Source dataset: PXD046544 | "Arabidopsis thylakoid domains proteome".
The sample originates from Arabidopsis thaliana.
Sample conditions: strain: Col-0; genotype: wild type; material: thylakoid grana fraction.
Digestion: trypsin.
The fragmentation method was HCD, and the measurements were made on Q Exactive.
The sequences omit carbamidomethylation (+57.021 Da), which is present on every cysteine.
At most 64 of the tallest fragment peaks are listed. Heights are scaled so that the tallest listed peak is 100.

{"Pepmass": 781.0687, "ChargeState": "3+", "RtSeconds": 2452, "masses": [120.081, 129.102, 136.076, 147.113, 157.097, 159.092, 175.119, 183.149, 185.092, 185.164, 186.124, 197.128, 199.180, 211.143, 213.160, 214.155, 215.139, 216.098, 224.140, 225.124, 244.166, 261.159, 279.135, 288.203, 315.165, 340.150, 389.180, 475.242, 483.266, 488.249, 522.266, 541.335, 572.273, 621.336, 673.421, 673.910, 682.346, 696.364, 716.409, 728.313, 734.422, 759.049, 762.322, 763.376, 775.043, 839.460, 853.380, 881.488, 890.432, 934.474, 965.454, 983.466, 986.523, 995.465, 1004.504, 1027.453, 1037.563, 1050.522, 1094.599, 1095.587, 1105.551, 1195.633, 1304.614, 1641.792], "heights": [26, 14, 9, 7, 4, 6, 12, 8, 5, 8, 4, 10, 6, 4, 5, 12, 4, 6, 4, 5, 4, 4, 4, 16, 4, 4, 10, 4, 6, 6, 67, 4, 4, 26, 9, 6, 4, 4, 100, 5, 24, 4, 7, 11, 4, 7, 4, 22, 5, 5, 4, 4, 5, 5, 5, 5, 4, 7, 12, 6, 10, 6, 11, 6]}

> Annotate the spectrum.
y1+ +R 175.119
y4+ +PSY 522.266
y5+ +V 621.336
y6+ +L 734.422
y7+ +F 881.488
y9+ +GK[Formyl] 1094.599
y10+ +T 1195.633
y19++ 1050.522
b6+ 572.273
b13+ 1304.614
y6-H2O+ 716.409
b2-H2O+ 224.140
b2-NH3+ 225.124
b3-NH3+ 340.150
b7-H2O+ 682.346
a2+ 214.155
PS-CO internal 157.097
PS internal 185.092
LV-CO internal 185.164
GK internal 186.124
VP internal 197.128
LV internal 213.160
ASG internal 216.098
FL internal 261.159
TGK[Formyl] internal 315.165
immonium F 120.081
immonium Y 136.076

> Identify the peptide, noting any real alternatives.
QLDASGKPDSFTGK[Formyl]FLVPSYR
How sure: good

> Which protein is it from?
Oxygen-evolving enhancer protein 1-1, chloroplastic (PSBO1, P23321), residues 217 to 237.

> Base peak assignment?
The peak at m/z 716.409 is the ion y6-H2O+, which here means the last 6 residues (LVPSYR), charge 1+ after loss of water.